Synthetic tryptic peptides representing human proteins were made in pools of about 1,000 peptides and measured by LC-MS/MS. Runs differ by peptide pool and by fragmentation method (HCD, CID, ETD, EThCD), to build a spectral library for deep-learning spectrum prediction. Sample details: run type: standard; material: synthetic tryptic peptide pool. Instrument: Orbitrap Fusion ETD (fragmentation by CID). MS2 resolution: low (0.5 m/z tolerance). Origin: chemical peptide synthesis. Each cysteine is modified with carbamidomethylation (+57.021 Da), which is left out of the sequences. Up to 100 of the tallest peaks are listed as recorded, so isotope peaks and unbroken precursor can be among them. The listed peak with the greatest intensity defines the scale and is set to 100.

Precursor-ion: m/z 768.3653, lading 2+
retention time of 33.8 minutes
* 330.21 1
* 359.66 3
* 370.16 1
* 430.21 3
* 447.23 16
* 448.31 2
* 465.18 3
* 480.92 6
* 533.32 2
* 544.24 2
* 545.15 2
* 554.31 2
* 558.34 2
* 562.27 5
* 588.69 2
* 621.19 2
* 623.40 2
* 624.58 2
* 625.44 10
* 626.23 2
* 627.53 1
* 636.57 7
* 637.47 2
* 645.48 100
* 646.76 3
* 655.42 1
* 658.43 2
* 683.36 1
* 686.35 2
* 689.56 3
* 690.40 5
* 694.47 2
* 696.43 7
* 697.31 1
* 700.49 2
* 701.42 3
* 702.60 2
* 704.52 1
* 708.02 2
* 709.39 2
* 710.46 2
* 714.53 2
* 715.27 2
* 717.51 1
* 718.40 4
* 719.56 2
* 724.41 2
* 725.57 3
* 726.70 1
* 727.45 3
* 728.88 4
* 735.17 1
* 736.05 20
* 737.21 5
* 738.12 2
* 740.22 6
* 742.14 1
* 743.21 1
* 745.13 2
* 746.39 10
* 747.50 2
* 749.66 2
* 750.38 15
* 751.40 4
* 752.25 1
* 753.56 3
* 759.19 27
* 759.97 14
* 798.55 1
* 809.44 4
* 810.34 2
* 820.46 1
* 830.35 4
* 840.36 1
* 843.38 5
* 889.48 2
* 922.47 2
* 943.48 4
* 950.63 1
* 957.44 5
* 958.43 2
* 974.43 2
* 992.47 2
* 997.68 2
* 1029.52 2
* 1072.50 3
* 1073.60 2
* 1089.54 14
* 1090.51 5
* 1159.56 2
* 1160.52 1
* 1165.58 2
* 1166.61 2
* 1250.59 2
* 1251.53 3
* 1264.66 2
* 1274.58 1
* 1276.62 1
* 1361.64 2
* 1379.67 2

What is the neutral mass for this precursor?
(m/z − 1.00728) × 2 = 1534.716 Da.

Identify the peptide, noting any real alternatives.
1. MDLSELERDNTGR (99%)

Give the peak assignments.
359.66 y6^2+, 447.23 b4 or y4, 480.92 y8^2+, 544.24 y5-H2O, 558.34 b5-H2O, 562.27 y5, 645.48 y11^2+, 701.42 y6-NH3, 718.40 y6, 719.56 y6 isotope, 759.19 precursor-H2O^2+, 830.35 y7-NH3, 943.48 y8-NH3, 957.44 b8-NH3, 958.43 b8-NH3 isotope, 974.43 b8, 1089.54 y9 or b9, 1159.56 y10-NH3, 1160.52 y10-NH3 isotope, 1361.64 b12

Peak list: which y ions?
y5, y6, y8 and y11.